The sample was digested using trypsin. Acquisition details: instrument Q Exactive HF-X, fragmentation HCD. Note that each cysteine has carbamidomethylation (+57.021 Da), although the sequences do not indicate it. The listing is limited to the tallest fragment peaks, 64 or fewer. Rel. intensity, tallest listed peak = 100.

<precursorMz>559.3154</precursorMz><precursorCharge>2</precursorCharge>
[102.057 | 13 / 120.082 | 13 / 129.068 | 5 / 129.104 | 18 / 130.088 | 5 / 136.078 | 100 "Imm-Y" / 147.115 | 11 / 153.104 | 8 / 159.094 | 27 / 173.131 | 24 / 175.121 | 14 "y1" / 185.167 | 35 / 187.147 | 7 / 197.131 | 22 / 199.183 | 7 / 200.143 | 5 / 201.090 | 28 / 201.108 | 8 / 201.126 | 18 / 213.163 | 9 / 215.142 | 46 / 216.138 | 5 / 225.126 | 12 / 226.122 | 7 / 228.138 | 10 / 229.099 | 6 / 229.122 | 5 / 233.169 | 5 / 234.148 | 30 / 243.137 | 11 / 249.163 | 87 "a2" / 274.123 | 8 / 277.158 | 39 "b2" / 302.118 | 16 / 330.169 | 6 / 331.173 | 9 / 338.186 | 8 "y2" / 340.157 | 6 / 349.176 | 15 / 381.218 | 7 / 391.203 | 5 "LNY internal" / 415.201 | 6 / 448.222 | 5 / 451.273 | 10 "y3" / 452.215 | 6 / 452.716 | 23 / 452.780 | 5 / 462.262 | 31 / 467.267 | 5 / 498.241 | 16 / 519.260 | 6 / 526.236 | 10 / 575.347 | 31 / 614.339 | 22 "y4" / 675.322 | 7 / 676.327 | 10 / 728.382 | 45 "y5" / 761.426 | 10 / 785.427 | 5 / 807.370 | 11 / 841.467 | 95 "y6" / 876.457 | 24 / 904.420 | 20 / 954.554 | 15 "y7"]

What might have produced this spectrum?
YLLNYLYR - 99%

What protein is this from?
6-phospho-beta-glucosidase (CKN69_04130, A0A7Z8D2D8, Carnobacterium divergens), residues 355 to 362 (shared; other genes: 1).

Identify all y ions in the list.
y1, y2, y3, y4, y5, y6 and y7.

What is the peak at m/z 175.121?
m/z: 175.121 | Ion: y1 | Description: the last residue (R), charge 1+

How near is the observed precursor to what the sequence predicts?
The calculated m/z equals 559.3057; accordingly, the error equals +17.4 ppm.